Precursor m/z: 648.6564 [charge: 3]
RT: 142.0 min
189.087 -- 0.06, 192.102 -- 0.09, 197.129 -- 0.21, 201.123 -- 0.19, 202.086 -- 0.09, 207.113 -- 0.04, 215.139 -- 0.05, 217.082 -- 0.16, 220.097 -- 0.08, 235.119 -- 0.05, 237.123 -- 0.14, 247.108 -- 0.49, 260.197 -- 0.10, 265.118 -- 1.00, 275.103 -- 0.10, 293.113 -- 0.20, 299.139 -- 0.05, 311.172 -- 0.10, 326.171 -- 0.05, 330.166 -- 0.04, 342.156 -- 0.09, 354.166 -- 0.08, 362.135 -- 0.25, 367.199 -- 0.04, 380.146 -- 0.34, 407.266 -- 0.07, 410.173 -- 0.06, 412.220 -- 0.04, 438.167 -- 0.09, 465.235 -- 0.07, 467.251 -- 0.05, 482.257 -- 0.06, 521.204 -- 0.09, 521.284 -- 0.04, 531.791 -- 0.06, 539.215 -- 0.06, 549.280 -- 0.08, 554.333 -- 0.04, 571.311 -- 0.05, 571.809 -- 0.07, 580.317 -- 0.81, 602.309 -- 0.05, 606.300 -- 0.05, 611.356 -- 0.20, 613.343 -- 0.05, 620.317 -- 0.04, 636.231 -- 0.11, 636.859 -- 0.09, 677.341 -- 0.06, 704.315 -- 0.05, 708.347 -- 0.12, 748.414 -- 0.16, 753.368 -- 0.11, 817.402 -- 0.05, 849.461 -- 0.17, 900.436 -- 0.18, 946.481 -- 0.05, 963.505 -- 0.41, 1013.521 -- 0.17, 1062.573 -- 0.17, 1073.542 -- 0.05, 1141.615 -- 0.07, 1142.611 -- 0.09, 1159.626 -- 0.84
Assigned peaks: 265.118 -> a2; 1159.626 -> y10; 580.317 -> y10^2; 963.505 -> y8; 380.146 -> YTD internal; 362.135 -> YTD-H2O internal; 197.129 -> PV internal; 611.356 -> y5; 293.113 -> b2; 849.461 -> y7; 1062.573 -> y9; 217.082 -> TD internal; 748.414 -> y6; 311.172 -> PVN internal; 260.197 -> y2; 275.103 -> b2-H2O; 636.859 -> y11^2; 438.167 -> b3-H2O; 1142.611 -> y10-H2O isotope; 342.156 -> HGF internal; 549.280 -> PVNTH internal; 407.266 -> y3; 1141.615 -> y10-H2O; 571.809 -> y10-NH3^2; 531.791 -> y9^2; 539.215 -> b4-H2O; 189.087 -> TD-CO internal; 482.257 -> y8^2; 326.171 -> DIP internal; 571.311 -> y10-H2O^2; 606.300 -> PVNTHG internal; 946.481 -> y8-NH3; 412.220 -> PVNT internal; 330.166 -> TDI internal; 554.333 -> y4
Leading candidate: EYYTDIPVNTHGFFLK
Match confidence: 0.99
Other contenders: none
Elemental formula: C93H130N20O26
Calculated mass: 1942.9465 Da
Precursor error: +0.4 ppm
Matched intensity: 70%
Source protein: Uncharacterized protein (CT1773, Q8KBL3)
Residues: 12-27
Taxon: Chlorobaculum tepidum
Precursor neutral mass: 1942.947 Da
Residues whose order the peaks leave open: E1-Y2, Y3-D5, L15-K16

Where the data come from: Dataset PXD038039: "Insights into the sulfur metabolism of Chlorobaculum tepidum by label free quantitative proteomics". Sampled organism(s): Chlorobaculum tepidum TLS. The digesting enzyme was trypsin. How were the ions fragmented? By HCD.